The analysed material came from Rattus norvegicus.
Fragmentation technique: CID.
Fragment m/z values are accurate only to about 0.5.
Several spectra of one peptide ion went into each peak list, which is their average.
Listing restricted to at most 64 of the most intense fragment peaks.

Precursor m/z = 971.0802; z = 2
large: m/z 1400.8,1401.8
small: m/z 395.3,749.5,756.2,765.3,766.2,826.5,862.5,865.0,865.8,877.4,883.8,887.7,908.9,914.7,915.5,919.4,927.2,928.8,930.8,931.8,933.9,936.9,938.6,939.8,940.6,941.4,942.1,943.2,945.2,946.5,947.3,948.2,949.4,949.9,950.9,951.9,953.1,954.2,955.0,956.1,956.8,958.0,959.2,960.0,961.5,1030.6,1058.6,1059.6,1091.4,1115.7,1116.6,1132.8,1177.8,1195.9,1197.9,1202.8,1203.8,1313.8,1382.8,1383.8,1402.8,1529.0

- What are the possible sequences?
  LVSLKPTSGPVLTVGLFGR
Posterior probability: 99%
Could also be: none found

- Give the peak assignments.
  1400.8 -> y14; 1401.8 -> y14 M+1; 961.5 -> y9; 765.3 -> y15^2+; 1115.7 -> y11; 1058.6 -> y10; 865.0 -> y17^2+; 1116.6 -> y11 M+1; 1202.8 -> y12; 1382.8 -> y14-H2O; 395.3 -> b4-H2O; 1059.6 -> y10 M+1; 914.7 -> y18^2+; 862.5 -> y8; 1203.8 -> y12 M+1; 749.5 -> y7; 826.5 -> b8; 1529.0 -> y15

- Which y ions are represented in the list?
  y7, y8, y9, y10, y11, y12, y14, y15, y17 and y18.